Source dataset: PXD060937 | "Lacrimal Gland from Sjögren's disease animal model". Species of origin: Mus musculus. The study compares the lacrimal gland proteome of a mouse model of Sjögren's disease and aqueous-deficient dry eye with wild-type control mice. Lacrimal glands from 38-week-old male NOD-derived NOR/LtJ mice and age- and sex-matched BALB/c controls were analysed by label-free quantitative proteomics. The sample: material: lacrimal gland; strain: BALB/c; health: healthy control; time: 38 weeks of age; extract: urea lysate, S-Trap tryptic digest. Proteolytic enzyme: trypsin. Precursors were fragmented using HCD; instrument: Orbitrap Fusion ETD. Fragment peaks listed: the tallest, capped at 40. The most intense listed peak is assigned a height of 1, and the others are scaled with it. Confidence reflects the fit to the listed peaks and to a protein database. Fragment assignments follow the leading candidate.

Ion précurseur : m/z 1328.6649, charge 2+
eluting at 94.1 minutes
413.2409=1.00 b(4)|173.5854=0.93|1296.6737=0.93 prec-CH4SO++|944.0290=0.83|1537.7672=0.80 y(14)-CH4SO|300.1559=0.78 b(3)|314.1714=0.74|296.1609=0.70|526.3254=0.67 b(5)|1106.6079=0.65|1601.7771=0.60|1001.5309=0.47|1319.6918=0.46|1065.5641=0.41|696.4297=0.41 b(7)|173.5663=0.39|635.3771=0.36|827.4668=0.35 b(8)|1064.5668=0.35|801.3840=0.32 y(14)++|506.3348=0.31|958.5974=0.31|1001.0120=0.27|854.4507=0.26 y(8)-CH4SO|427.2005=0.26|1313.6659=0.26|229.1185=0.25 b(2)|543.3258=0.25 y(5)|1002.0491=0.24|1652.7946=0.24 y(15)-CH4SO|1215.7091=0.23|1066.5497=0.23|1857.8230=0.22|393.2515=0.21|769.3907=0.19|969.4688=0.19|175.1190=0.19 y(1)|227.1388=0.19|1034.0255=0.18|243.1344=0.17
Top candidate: DLAILLGMLDPVEKDDNNM[Oxidation]PVTAR
Confidence in the match: 90%
Next best: -
Elemental formula: C113H190N30O39S2; Precursor error: -3.6 ppm; Explained intensity: 38%; Backbone bonds with an ion: 9 of 23; Protein match: Peroxiredoxin-6 (Prdx6, O08709); Organism: Mus musculus; Order taken from the database: D1-L2, L6-G7, L9-D10, P11-M19, P20-A23